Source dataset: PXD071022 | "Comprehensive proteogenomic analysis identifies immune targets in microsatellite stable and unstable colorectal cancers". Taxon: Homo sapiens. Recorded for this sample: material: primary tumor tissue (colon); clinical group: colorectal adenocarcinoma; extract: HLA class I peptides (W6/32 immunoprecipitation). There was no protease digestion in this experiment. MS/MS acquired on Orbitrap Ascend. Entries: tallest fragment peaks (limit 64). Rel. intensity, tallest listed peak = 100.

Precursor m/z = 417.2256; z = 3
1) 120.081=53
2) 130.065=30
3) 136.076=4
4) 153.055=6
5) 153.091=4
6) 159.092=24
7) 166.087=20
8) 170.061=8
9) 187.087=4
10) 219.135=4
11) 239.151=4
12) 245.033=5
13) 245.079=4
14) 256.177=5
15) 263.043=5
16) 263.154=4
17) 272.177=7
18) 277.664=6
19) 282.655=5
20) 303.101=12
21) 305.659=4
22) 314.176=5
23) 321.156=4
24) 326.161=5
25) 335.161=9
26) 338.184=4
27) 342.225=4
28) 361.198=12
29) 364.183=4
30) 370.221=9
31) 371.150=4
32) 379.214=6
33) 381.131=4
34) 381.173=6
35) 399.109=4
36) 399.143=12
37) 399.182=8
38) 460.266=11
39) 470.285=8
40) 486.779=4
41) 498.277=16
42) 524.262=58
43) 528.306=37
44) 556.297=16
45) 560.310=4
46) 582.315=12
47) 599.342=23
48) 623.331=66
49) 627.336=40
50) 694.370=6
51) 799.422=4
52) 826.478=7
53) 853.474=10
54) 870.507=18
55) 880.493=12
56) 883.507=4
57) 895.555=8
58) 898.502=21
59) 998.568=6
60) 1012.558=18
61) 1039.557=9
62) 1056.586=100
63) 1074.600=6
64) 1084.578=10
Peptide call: VRNWAVWRY
Reliability: 99%
Alternative assignments: none found
Modifications: none; Molecular formula: C60H84N18O12; Precursor mass error: +2.7 ppm; Share of listed intensity explained: 43%; Bonds covered: 6 of 8; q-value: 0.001; Protein: Diacylglycerol O-acyltransferase 2 (DGAT2, Q96PD7); Position in protein: 127-135; Organism: Homo sapiens; Measured neutral mass: 1248.655 Da
Fragment ions: 120.081 b(2)-NH3++, 136.076 immonium Y, 159.092 immonium W, 239.151 b(2)-NH3+, 256.177 b(2)+, 305.659 b(5)-NH3++, 314.176 b(5)++, 321.156 y(2)-NH3+, 338.184 y(2)+, 342.225 a(3)+, 370.221 b(3)+, 524.262 y(3)+, 528.306 a(4)+, 556.297 b(4)+, 599.342 a(5)+, 623.331 y(4)+, 627.336 b(5)+, 694.370 y(5)+